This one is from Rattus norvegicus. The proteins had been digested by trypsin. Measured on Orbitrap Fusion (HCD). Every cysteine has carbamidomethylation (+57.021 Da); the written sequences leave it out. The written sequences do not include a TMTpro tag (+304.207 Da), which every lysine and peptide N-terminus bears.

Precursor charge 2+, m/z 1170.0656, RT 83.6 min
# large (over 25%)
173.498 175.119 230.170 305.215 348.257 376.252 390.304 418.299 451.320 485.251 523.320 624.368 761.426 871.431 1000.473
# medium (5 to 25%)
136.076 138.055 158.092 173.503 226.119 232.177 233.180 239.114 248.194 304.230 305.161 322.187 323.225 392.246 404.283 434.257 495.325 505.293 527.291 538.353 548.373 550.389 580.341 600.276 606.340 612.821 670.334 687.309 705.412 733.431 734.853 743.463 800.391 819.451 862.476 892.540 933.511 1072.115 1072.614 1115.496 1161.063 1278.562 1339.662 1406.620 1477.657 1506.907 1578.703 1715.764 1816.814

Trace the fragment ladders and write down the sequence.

In neutral form, the 2+ precursor at m/z 1170.0656 has a mass of 2338.117 Da.

y ions, from the C-terminus, starting at water plus a proton (19.018):
y1 175.119: +156.101 = R
y2 322.187: +147.068 = F
y3 485.251: +163.064 = Y
y4 600.276: +115.025 = D
y5 687.309: +87.033 = S
y6 800.391: +113.082 = L/I
y7 871.431: +71.040 = A
y8 1000.473: +129.042 = E
y9 1115.496: +115.023 = D
y10 1278.562: +163.066 = Y
y11 1406.620: +128.058 = Q
y12 1477.657: +71.037 = A
y13 1578.703: +101.046 = T
y14 1715.764: +137.061 = H
y15 1816.814: +101.050 = T
Whole peptide (MH+) minus the last y ion: 522.31 = tentatively A + F, after taking off the terminal +304.21, order unknown

b series, read from the N-terminus, beginning at a proton (1.007):
b1 376.252: +375.245 = A with the terminal +304.21
b2 523.320: +147.068 = F
b3 624.368: +101.048 = T
b4 761.426: +137.058 = H
b5 862.476: +101.050 = T
b6 933.511: +71.035 = A
b? 1339.662: +406.151 = an open gap

Peptide match AFTHTAQYDEAISDYFR; calc. mass 2338.119 Da. The steps do not tell L from I, so the letters chosen there are not shown by the ladders.

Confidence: 0.99
Peak identities: {"136.08": "immonium Y", "158.09": "y1-17", "175.12": "y1", "239.11": "internal TH", "305.16": "y2-17", "305.22": "cleaved tag", "322.19": "y2", "348.26": "a1", "376.25": "b1", "485.25": "y3", "495.33": "a2", "523.32": "b2", "600.28": "y4", "612.82": "b8(2+)", "624.37": "b3", "670.33": "b9(2+)", "687.31": "y5", "733.43": "a4", "734.85": "b10(2+)", "761.43": "b4", "800.39": "y6", "862.48": "b5", "871.43": "y7", "933.51": "b6", "1000.47": "y8", "1115.50": "y9", "1161.06": "precursor-18(2+)", "1278.56": "y10", "1339.66": "b9", "1406.62": "y11", "1477.66": "y12", "1578.70": "y13", "1715.76": "y14", "1816.81": "y15"}